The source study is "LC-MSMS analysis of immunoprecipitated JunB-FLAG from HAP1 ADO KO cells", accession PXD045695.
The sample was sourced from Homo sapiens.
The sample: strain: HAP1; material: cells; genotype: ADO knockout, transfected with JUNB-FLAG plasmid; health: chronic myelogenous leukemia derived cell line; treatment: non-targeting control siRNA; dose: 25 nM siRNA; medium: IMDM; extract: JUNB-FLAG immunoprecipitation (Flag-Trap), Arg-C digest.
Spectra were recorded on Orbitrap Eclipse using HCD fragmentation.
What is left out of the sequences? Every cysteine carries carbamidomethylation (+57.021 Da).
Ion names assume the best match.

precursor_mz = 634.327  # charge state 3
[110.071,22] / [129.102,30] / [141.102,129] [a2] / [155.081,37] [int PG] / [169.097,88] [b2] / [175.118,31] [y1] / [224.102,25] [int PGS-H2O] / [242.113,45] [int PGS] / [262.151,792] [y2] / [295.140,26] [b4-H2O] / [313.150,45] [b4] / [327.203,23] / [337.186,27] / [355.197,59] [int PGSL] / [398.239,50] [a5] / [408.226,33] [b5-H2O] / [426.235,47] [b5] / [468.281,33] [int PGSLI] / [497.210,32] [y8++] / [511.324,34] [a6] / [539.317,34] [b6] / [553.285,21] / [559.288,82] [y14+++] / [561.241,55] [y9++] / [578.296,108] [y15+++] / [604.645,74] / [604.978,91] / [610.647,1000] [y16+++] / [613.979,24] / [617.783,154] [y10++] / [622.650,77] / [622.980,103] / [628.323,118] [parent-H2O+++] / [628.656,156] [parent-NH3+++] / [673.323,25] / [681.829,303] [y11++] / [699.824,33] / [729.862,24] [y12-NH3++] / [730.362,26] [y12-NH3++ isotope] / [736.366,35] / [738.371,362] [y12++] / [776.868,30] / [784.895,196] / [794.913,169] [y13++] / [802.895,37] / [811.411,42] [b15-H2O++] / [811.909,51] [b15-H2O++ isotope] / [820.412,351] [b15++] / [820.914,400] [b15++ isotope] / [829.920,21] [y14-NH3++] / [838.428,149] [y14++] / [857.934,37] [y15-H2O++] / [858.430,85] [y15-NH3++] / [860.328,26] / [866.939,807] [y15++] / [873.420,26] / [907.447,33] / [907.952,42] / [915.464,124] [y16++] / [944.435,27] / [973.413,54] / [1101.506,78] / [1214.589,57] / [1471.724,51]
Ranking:
1. APGSLIKLQGCRENDSR	0.99
Mods: only the fixed ones
Calculated mass: 1899.9585 Da
Matched intensity: 83%
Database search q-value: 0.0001
Source protein: Polypeptide N-acetylgalactosaminyltransferase 2 (GALNT2, Q10471)
Taxon: Homo sapiens
Observed mass: 1899.959 Da